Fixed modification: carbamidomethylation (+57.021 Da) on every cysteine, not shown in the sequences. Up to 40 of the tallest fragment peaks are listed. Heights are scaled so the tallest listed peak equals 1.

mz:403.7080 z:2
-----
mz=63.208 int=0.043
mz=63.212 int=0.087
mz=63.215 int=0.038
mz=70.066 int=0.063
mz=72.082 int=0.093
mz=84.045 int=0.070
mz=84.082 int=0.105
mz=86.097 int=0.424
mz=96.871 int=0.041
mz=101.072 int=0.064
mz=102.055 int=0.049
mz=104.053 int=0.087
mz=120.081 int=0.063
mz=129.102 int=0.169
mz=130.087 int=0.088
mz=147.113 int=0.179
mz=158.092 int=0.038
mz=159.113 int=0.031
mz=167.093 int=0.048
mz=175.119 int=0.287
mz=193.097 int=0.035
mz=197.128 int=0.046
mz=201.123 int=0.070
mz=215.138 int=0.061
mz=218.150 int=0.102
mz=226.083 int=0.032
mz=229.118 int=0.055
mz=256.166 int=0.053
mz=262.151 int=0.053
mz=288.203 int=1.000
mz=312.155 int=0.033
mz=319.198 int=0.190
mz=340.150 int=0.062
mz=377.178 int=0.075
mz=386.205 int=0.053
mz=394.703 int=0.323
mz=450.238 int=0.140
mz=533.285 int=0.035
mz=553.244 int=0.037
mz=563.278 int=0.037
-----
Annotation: 147.113 [y1 +K]; 218.150 [y2 +A]; 319.198 [y3 +T]; 450.238 [y4 +M]; 129.102 [y1-H2O]; 130.087 [y1-NH3]; 201.123 [y2-NH3]; 226.083 [b2-H2O]; 340.150 [b3-NH3]; 101.072 [a1]; 394.703 [prec-H2O^2]; 84.045 [Q-NH3 immonium]; 84.082 [K-NH3 immonium]; 86.097 [L/I immonium]; 104.053 [M immonium]
Rank 1: QDLMTAK
P(correct): 98%
Mods: none; Chemical formula: C33H59N9O12S; Monoisotopic mass: 805.4004 Da; Mass error: +1.3 ppm; Intensity explained: 46%; Bonds covered: 4 of 6; Stretches of unproven order: Q1-L3

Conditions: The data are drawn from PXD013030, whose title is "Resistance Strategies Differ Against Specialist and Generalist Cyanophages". Experimental condition: organism: Synechococcus; treatment: cyanophage infection. Digestion of the proteins employed trypsin. Instrument = Q Exactive; fragmentation = HCD.